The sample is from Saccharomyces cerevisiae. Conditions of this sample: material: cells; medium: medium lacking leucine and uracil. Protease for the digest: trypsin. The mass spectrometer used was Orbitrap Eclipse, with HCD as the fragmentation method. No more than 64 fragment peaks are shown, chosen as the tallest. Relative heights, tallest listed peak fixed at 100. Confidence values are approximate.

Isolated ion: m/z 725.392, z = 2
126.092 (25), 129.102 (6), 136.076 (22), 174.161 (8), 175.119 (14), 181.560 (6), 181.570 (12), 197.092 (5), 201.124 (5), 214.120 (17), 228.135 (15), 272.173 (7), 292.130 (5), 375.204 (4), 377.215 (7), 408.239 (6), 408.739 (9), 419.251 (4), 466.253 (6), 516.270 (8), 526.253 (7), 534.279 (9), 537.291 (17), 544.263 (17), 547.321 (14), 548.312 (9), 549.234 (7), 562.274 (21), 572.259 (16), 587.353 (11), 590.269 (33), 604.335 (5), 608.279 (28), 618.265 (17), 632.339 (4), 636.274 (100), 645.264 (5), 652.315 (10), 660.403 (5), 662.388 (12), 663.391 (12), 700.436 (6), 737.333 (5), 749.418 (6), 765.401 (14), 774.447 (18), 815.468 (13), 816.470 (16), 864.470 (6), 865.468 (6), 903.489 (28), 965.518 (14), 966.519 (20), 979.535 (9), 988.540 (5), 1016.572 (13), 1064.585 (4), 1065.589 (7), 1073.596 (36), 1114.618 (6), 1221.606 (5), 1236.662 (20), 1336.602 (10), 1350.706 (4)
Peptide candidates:
1. VNYGLENIK[Acetyl]TTR (prob. 99%)
Modifications: acetylation on K9 | Chemical formula: C63H104N18O21 | Share of listed intensity explained: 30% | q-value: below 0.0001 | Order not shown by the fragments: none
Identified fragments: 126.092 (immonium K(ac)-NH3); 136.076 (immonium Y); 175.119 (y1); 197.092 (b2-NH3); 214.120 (b2); 377.215 (y3); 537.291 (b9^2); 547.321 (y4); 660.403 (y5); 774.447 (y6); 903.489 (y7); 1016.572 (y8); 1073.596 (y9); 1236.662 (y10); 1350.706 (y11)